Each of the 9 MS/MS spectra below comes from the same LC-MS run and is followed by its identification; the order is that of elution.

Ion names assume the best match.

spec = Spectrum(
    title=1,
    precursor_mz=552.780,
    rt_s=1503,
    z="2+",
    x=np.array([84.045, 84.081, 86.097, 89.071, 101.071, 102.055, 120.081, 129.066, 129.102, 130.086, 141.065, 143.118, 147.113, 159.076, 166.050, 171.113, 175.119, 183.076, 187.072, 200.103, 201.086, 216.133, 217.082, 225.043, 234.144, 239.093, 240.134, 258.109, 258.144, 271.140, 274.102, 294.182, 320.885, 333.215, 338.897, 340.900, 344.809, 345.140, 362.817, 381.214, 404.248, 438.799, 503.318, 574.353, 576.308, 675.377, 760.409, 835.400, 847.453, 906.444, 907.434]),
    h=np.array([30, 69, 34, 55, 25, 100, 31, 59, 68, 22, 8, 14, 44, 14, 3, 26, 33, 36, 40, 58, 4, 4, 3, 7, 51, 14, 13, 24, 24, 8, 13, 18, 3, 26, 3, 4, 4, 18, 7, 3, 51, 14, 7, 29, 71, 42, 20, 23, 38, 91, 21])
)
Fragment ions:
- 84.05: imm. E-H2O
- 84.08: imm. K-NH3
- 101.07: a2
- 102.06: imm. E
- 129.07: b2
- 129.10: y1-H2O
- 130.09: y1-NH3
- 147.11: y1
- 216.13: y2-H2O
- 234.14: y2
- 240.13: int. AVS-H2O
- 258.11: b3
- 258.14: int. AVS
- 274.10: int. GES
- 333.22: y3
- 345.14: b4
- 404.25: y4
- 503.32: y5
- 574.35: y6
- 760.41: y8
- 847.45: y9
Proposed peptide: AGESGEAVAVSK
Estimated probability: 99%
Calculated mass: 1103.5459 Da
Share of listed intensity explained: 51%
Precursor neutral mass: 1103.545 Da

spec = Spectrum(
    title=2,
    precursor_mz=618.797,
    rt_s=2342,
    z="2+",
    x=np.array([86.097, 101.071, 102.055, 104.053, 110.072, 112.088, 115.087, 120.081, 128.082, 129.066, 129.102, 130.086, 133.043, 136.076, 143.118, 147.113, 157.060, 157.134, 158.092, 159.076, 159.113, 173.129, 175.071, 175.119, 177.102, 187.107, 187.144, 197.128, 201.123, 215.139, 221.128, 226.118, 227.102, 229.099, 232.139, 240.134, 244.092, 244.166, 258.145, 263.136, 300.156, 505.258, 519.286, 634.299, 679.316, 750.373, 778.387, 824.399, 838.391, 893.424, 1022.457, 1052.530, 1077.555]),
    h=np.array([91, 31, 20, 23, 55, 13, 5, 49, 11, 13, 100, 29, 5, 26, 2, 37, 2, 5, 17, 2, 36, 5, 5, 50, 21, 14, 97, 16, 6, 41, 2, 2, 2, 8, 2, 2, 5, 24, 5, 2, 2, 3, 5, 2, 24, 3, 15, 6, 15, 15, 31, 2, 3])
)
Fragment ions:
- 86.10: imm. L/I
- 102.06: imm. E
- 112.09: imm. R-NH3
- 133.04: imm. C(cam)
- 158.09: y1-NH3
- 175.12: y1
- 187.14: a2
- 197.13: b2-H2O
- 215.14: b2
- 519.29: y5
- 679.32: y6
- 778.39: y7
- 1022.46: y9
Proposed peptide: TLEDVC(cam)VSSAR
Estimated probability: 99%
Calculated mass: 1235.5816 Da
Share of listed intensity explained: 42%
Precursor neutral mass: 1235.579 Da

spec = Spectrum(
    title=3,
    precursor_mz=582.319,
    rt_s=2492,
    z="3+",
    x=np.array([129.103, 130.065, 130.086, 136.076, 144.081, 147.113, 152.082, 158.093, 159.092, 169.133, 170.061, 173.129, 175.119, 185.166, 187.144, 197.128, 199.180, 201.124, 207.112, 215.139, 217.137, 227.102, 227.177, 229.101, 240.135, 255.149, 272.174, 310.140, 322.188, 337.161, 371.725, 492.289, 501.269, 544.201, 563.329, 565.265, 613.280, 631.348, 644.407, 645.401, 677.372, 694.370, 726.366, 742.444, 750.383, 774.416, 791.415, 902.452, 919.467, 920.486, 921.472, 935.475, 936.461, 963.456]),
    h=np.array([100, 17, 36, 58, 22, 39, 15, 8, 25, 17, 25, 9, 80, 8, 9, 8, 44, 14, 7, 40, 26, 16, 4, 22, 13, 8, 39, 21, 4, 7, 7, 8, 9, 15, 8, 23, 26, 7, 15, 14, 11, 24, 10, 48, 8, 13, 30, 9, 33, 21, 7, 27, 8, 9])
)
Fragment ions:
- 129.10: y1-H2O
- 130.09: y1-NH3
- 147.11: y1
- 199.18: a2
- 227.18: b2
- 310.14: int. PPD
- 337.16: int. HAQ
- 371.73: y6^2
- 645.40: y5
- 694.37: b6
- 742.44: y6
- 791.42: b7
Proposed peptide: LLMHAQPPDPELQKK
Estimated probability: 90%
Calculated mass: 1743.9342 Da
Share of listed intensity explained: 33%
Precursor neutral mass: 1743.935 Da

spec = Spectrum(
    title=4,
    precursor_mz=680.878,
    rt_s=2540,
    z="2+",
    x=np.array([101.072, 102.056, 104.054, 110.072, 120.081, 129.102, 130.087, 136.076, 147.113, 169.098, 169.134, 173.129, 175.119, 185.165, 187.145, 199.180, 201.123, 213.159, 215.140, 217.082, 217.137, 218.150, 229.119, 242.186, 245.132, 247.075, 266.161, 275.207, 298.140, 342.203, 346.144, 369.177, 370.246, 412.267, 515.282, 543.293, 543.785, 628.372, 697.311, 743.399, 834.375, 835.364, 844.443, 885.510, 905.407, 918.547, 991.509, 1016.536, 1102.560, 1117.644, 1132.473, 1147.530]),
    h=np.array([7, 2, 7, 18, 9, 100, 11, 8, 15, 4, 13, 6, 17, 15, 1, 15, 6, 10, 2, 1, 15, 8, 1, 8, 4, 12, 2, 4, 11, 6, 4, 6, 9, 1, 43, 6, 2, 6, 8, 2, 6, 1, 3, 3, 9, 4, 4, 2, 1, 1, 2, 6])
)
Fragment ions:
- 101.07: imm. Q
- 102.06: imm. E
- 120.08: imm. F
- 129.10: y1-H2O
- 130.09: y1-NH3
- 147.11: y1
- 201.12: y2-NH3
- 218.15: y2
- 242.19: b2
- 298.14: int. PAE
- 369.18: int. PAEA
- 370.25: b3
- 515.28: y5
- 628.37: y6
- 743.40: y7
- 844.44: y8
- 991.51: y9
Proposed peptide: IKQFTDIPAEAK
Estimated probability: 99%
Calculated mass: 1359.7398 Da
Share of listed intensity explained: 53%
Precursor neutral mass: 1359.741 Da

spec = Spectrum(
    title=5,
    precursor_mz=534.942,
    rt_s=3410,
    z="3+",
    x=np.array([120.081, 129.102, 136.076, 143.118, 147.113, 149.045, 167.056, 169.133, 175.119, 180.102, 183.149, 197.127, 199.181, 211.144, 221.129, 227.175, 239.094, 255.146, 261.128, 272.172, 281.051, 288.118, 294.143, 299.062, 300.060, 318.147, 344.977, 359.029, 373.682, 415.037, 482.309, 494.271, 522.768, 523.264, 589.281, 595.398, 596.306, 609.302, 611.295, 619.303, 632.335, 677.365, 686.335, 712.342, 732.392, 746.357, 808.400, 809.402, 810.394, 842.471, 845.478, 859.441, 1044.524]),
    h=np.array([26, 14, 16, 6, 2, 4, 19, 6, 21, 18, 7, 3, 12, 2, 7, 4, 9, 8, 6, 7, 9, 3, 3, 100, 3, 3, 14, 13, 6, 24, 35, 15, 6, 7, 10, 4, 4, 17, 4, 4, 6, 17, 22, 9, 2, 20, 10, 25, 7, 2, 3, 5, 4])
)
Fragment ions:
- 120.08: imm. F
- 175.12: y1
- 294.14: b3-NH3
- 373.68: y6^2
- 494.27: y4
- 522.77: y9^2
- 596.31: y10^2
- 609.30: y5
- 746.36: y6
- 859.44: y7
- 1044.52: y9
Proposed peptide: NPVTFGQLHDFTAR
Estimated probability: 90%
Calculated mass: 1601.7950 Da
Share of listed intensity explained: 21%
Precursor neutral mass: 1601.804 Da

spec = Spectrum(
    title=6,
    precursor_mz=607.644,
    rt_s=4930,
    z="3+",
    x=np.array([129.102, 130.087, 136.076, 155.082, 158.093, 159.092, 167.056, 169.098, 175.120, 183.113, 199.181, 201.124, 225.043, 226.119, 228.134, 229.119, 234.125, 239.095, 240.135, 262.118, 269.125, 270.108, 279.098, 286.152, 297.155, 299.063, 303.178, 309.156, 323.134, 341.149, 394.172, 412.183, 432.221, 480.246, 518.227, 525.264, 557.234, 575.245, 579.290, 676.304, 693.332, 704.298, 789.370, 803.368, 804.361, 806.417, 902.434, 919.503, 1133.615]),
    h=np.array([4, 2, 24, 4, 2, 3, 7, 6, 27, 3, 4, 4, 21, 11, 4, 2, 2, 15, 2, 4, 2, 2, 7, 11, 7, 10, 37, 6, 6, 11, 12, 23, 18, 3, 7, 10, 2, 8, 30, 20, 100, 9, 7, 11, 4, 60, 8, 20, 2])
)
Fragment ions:
- 136.08: imm. Y
- 155.08: int. GP
- 158.09: y1-NH3
- 169.10: int. PA
- 175.12: y1
- 201.12: a2
- 226.12: int. GPA
- 228.13: int. IN
- 229.12: b2
- 234.13: int. NF-CO
- 240.14: int. PAA
- 262.12: int. NF
- 270.11: int. DGP
- 279.10: int. YD
- 286.15: y2-NH3
- 297.16: int. GPAA
- 303.18: y2
- 341.15: int. DGPA
- 432.22: y3
- 518.23: int. PAAYD
- 525.26: b6
- 579.29: y4
- 676.30: y5-NH3
- 693.33: y5
- 803.37: b8
- 806.42: y6
- 902.43: b9
- 919.50: y7
Proposed peptide: IDGPAAYDVLINFEQR
Estimated probability: 99%
Calculated mass: 1819.9105 Da
Share of listed intensity explained: 75%
Precursor neutral mass: 1819.910 Da

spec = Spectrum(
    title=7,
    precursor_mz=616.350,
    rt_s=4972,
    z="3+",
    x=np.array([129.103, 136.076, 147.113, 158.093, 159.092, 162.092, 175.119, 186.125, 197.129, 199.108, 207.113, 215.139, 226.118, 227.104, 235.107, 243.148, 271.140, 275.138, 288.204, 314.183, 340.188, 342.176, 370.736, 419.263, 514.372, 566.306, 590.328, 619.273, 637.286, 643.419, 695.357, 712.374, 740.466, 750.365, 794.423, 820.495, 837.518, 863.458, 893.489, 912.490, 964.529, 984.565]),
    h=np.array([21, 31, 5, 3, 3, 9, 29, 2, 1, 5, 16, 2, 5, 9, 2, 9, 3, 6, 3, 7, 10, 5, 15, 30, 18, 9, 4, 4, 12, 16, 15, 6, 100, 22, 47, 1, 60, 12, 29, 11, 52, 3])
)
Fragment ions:
- 136.08: imm. Y
- 158.09: y1-NH3
- 175.12: y1
- 199.11: int. PE-CO
- 227.10: int. PE
- 288.20: y2
- 340.19: int. PEL
- 370.74: y6^2
- 419.26: y7^2
- 514.37: y4
- 619.27: b5-H2O
- 637.29: b5
- 643.42: y5
- 740.47: y6
- 750.37: b6
- 820.50: y7-NH3
- 837.52: y7
- 863.46: b7
Proposed peptide: YTDKELIFPPELLLR
Estimated probability: 99%
Calculated mass: 1846.0240 Da
Share of listed intensity explained: 58%
Precursor neutral mass: 1846.028 Da

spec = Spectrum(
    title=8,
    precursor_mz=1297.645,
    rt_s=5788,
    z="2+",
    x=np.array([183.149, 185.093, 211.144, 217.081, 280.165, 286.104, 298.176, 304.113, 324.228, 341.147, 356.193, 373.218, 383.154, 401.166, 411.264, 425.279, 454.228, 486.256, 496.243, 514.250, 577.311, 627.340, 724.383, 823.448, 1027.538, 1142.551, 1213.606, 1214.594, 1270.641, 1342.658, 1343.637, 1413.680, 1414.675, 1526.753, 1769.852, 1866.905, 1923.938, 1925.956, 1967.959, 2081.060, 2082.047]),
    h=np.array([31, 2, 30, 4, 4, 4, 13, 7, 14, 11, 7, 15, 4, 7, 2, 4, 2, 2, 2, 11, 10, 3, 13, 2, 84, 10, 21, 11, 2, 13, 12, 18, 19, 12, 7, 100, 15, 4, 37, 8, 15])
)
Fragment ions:
- 183.15: int. PI-CO
- 185.09: int. SP
- 211.14: int. PI
- 217.08: b2
- 280.17: int. SPI-H2O
- 286.10: b3-H2O
- 298.18: int. SPI
- 304.11: b3
- 324.23: int. PII
- 341.15: int. PNE
- 356.19: y3-NH3
- 373.22: y3
- 383.15: b4-H2O
- 401.17: b4
- 411.26: int. SPII
- 425.28: int. PIIT
- 454.23: int. PNEL
- 486.26: a5
- 496.24: b5-H2O
- 514.25: b5
- 577.31: y5
- 627.34: b6
- 724.38: y6
- 823.45: y7
- 1027.54: y9
- 1142.55: y10
- 1213.61: y11
- 1342.66: y12
- 1413.68: y13
- 1414.68: y13+i
- 1526.75: y14
- 1769.85: y16
- 1866.91: y17
- 1967.96: y18
- 2081.06: y19
- 2082.05: y19+i
Proposed peptide: SESPIITPNELAEADGFVFGFPTR
Estimated probability: 99%
Calculated mass: 2593.2700 Da
Share of listed intensity explained: 93%
Precursor neutral mass: 2593.275 Da

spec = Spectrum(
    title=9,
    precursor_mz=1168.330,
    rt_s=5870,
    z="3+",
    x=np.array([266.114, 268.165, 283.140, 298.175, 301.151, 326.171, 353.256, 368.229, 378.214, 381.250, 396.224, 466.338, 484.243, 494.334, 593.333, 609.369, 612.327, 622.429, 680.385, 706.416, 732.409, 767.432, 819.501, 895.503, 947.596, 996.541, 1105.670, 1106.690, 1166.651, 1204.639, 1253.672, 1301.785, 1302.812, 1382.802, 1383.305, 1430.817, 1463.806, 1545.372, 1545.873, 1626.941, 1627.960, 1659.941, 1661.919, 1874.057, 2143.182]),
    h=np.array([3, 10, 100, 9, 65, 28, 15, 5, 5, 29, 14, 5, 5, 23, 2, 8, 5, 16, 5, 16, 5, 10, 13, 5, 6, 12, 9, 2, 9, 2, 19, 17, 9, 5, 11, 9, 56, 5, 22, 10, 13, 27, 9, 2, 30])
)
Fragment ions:
- 268.17: int. PIG
- 283.14: b3-H2O
- 298.18: int. SIP
- 301.15: b3
- 326.17: int. IPD
- 381.25: int. IPIG
- 396.22: b4-H2O
- 484.24: int. PGDTL
- 494.33: int. PIGLL
- 593.33: int. PDIPIG
- 609.37: y5
- 622.43: int. PIGLLK
- 680.39: y6
- 732.41: y14^2
- 767.43: y7
- 895.50: y8
- 996.54: y9
- 1166.65: y11
- 1253.67: y12
- 1382.80: y27^2
- 1383.31: y27^2+i
- 1430.82: y28-NH3^2
- 1463.81: y14
- 1545.37: y30^2
- 1545.87: y15-NH3
- 1659.94: y16
- 1874.06: y18
- 2143.18: y21
Proposed peptide: VNSIPDIPIGLLKPGDTLPVPLSGLTQSASYVLK
Estimated probability: 90%
Calculated mass: 3501.9698 Da
Share of listed intensity explained: 79%
Precursor neutral mass: 3501.968 Da

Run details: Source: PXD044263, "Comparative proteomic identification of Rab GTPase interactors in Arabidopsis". Species sampled: Arabidopsis thaliana. Liquid-grown seedling roots treated with NAA; DTSSP crosslinking, microsome solubilisation in CHAPS, anti-GFP magnetic bead co-IP; short SDS-PAGE, in-gel trypsin digestion; C18 nanoLC 60 min gradient, Q Exactive HF, top-12 HCD. Sample conditions: strain: Col-0; material: roots; treatment: naphthyl acetic acid; dose: 5 µM; time: 3 days after treatment (17 days growth); medium: 0.3x Murashige and Skoog, 1% sucrose, liquid; extract: anti-GFP co-immunoprecipitation of crosslinked microsomes. Proteolysis: trypsin.